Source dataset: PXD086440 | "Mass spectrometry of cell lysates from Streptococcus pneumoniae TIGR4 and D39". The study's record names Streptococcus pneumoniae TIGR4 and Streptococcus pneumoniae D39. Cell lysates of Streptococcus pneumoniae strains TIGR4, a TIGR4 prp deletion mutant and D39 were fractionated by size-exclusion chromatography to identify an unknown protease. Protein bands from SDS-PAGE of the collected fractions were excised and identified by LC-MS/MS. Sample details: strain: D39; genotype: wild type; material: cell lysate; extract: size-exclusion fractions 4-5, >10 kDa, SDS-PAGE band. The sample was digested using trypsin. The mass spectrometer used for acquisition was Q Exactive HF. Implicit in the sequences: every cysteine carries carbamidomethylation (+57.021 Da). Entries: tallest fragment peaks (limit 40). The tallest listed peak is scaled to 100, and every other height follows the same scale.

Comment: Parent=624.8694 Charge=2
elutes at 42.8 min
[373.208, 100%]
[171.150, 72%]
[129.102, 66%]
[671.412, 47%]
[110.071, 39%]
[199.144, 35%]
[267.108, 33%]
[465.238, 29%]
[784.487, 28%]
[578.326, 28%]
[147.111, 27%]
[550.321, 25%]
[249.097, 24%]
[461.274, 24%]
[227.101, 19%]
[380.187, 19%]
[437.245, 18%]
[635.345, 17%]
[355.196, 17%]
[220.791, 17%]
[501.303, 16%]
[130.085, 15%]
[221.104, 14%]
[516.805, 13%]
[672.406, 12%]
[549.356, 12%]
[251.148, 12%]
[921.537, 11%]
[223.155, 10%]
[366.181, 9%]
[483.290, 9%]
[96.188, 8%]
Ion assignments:
m/z 147.111: y1+
m/z 373.208: y3+
m/z 501.303: y4+
m/z 671.412: y6+
m/z 784.487: y7+
m/z 921.537: y8+
m/z 461.274: y8++
m/z 199.144: b2+
m/z 465.238: b4+
m/z 578.326: b5+
m/z 635.345: b6+
m/z 129.102: y1-H2O+
m/z 130.085: y1-NH3+
m/z 355.196: y3-H2O+
m/z 483.290: y4-H2O+
m/z 516.805: y9-H2O++
m/z 171.150: a2+
m/z 437.245: a4+
m/z 223.155: int HL-CO
m/z 227.101: int PE
m/z 249.097: int EH-H2O
m/z 251.148: int HL
m/z 267.108: int EH
m/z 380.187: int EHL
m/z 110.071: imm(H)
Peptide matches:
#1 VVEHLGLKPEK: almost certain, 99%
Protein match: peptidylprolyl isomerase (SPD_1367, A0A0H2ZLJ0); Position in protein: 201-211; Residues whose order the peaks leave open: P9-E10